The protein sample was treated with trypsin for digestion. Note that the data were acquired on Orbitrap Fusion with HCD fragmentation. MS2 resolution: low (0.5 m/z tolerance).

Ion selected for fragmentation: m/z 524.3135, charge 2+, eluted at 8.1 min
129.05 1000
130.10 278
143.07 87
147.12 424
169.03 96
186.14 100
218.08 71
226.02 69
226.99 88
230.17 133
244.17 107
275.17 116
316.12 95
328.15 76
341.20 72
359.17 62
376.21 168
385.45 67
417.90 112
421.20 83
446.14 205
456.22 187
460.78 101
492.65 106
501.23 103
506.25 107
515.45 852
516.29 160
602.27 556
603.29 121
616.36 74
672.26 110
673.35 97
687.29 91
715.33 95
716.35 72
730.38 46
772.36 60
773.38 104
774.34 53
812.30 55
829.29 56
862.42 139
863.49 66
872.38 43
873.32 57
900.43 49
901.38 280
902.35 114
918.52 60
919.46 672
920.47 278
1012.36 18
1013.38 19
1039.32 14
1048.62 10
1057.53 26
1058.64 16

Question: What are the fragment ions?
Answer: {"y1+ +K": 147.12, "y2+ +K": 275.17, "y3+ +T": 376.21, "y5+ +PE": 602.27, "y6+ +L": 715.33, "y7+ +F": 862.42, "y8+ +G": 919.46, "b2+ +KG": 186.14, "b4+ +FL": 446.14, "b6+ +PE": 672.26, "b7+ +T": 773.38, "b8+ +K": 901.38, "y1-H2O+": 129.05, "y3-NH3+": 359.17, "y4-H2O++": 244.17, "b2-NH3+": 169.03, "b3-NH3+": 316.12, "prec-H2O++": 515.45, "y5+ isotope": 603.29, "b7+ isotope": 774.34, "y7+ isotope": 863.49, "b8+ isotope": 902.35, "y8+ isotope": 920.47}

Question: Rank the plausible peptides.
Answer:
#1 KGFLPETKK: almost certain, 99%